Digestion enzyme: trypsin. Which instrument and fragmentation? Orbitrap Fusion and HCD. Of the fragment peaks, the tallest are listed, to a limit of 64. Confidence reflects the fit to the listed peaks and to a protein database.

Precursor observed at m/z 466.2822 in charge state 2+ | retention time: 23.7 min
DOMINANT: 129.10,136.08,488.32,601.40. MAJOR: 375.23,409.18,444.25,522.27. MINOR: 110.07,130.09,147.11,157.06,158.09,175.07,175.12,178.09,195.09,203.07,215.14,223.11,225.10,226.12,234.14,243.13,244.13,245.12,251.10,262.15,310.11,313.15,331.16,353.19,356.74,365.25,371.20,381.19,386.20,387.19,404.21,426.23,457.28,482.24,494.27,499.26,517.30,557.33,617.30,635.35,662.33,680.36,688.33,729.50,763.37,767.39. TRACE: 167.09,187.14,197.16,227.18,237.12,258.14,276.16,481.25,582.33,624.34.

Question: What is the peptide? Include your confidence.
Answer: SDKLIISR
ID confidence: near certain

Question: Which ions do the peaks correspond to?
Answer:
mz,ion
175.12,y1
262.15,y2
375.23,y3
488.32,y4
601.40,y5
729.50,y6
365.25,y6^2
203.07,b2
331.16,b3
444.25,b4
557.33,b5
158.09,y1-NH3
245.12,y2-NH3
356.74,y6-NH3^2
313.15,b3-H2O
426.23,b4-H2O
175.07,a2
457.28,prec-H2O^2